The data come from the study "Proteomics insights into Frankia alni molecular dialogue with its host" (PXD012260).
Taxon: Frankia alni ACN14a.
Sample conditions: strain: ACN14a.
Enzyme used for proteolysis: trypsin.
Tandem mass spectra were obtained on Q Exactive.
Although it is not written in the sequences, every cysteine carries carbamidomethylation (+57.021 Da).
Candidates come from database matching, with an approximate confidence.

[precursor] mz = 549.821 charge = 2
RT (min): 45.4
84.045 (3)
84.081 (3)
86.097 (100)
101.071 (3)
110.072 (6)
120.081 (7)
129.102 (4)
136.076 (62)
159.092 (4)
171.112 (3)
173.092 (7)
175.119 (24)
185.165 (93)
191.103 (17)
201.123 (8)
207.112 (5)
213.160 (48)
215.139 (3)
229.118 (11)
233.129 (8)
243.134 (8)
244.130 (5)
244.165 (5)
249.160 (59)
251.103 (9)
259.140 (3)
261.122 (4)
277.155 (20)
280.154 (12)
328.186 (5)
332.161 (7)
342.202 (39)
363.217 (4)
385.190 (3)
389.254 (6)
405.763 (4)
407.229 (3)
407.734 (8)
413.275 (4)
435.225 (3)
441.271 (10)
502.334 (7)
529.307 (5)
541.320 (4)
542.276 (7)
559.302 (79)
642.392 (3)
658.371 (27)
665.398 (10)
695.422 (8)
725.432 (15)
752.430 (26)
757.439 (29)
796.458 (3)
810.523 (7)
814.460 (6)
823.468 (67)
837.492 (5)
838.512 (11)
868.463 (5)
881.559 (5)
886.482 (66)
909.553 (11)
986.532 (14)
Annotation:
- 86.10: imm. L/I
- 185.17: a2+
- 559.30: y5+
- 886.48: y8+
- 213.16: b2+
- 342.20: b3+
- 757.44: y7+
- 658.37: y6+
- 175.12: y1+
- 280.15: y5++
- 229.12: int(EV)
- 441.27: b4+
- 201.12: int(EV-CO)
- 243.13: int(IE)
- 542.28: y5-NH3+
- 868.46: y8-H2O+
- 328.19: int(EVV)
- 413.28: a4+
- 215.14: int(IE-CO)
- 385.19: int(VPGM)
- 84.05: imm. E-H2O
ID: VIEVVPGMVR
Conf.: very high
Theoretical neutral mass: 1097.6267 Da
Bond coverage: 5 of 9
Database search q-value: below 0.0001
From protein: Oxidoreductase, short chain dehydrogenase family (FRAAL4695, Q0RGP9)
Protein positions: 172-181
Taxon: Frankia alni
Measured neutral mass: 1097.627 Da
Order taken from the database: V1-I2, P6-V9
Probable co-eluting peptide: LYASYLITR, charge 2, m/z 550.31; its peaks: b2+ 277.16, y3+ 389.25, b4+ 435.23, y4+ 502.33, y5+ 665.40, y6+ 752.43, y7+ 823.47, y8+ 986.53